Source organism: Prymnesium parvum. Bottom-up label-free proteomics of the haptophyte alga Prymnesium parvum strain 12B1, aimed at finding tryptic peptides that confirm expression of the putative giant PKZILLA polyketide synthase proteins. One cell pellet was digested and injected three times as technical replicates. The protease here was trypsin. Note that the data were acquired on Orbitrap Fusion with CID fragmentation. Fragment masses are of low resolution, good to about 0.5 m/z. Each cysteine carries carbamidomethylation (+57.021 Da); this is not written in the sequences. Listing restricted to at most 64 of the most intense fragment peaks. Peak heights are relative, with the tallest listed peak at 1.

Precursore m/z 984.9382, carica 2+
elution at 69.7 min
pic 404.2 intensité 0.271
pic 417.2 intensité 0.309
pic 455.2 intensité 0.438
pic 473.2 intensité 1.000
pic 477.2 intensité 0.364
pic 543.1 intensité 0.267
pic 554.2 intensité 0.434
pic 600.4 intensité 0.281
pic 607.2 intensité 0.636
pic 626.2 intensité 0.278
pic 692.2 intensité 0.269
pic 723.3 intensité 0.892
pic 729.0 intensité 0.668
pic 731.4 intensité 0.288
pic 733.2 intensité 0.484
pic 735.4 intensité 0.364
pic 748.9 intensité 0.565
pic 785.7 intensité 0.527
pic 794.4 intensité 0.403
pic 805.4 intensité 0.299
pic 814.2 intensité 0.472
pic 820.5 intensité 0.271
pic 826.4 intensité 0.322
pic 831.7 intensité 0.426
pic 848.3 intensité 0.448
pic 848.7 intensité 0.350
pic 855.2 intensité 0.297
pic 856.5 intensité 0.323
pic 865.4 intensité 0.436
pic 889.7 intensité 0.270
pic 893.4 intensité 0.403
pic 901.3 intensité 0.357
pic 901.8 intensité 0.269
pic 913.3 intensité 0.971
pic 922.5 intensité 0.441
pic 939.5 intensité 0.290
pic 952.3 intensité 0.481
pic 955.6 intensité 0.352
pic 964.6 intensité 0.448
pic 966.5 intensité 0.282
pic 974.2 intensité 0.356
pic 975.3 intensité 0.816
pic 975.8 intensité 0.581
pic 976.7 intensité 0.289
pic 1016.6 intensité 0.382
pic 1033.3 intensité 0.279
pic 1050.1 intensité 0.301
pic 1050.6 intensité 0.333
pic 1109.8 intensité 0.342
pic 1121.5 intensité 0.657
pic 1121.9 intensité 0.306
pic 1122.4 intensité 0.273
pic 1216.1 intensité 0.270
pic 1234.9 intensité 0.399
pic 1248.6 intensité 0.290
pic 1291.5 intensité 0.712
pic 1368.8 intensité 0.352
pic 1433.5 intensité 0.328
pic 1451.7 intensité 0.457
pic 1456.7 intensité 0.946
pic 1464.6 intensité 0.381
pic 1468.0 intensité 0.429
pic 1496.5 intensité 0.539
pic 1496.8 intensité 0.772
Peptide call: (+27.99)-DKDMCGLAQQASYPTGAK [fairly confident]
Formula: C81H129N23O30S2; Calculated mass: 1967.8717 Da; Share of listed intensity explained: 26%; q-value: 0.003; Residues whose order the peaks leave open: K2-M4, G6-L7, S12-Y13, P14-K18
Ion assignments: y5 at 473.2; y7 at 723.3; y8 at 794.4; b7 at 848.3; b8-H2O at 901.3; y17^2 at 913.3; y9 at 922.5; precursor-H2O^2 at 975.8; y10 at 1050.6; y11 at 1121.5; y13 at 1291.5; y14 at 1451.7